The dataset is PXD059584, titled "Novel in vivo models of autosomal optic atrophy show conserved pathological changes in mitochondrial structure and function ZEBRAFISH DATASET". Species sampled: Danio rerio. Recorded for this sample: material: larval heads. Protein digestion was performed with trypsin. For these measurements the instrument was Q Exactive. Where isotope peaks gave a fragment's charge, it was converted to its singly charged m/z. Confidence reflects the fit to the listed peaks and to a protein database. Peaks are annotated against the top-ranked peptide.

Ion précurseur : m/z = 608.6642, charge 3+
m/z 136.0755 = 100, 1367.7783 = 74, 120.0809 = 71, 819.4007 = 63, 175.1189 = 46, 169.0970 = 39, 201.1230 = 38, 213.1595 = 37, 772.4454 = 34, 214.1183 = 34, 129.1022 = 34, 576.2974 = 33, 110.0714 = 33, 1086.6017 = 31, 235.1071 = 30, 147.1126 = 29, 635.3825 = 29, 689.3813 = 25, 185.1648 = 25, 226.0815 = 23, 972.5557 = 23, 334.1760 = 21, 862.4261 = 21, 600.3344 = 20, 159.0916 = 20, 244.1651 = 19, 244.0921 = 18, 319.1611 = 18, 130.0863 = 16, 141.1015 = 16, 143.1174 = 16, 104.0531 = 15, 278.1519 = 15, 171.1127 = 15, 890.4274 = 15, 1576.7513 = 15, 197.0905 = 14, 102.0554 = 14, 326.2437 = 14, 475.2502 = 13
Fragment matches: imm. E 102.0554, imm. H 110.0714, imm. F 120.0809, y1 175.1189, b2-NH3 197.0905, b2 214.1183, y5 635.3825, y6 772.4454, y8 972.5557, y9 1086.6017, y12 1367.7783
Sequence: VNENPALNSLHTLFVR
Match confidence: 0.90
Next best: none close
Molecular formula: C81H130N24O24 | Intensity explained: 35% | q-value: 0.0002 | Protein's organism: Danio rerio | Neutral mass: 1822.971 Da | Order taken from the database: V1-N2, E3-N4, P5-L7, S9-L10, T12-V15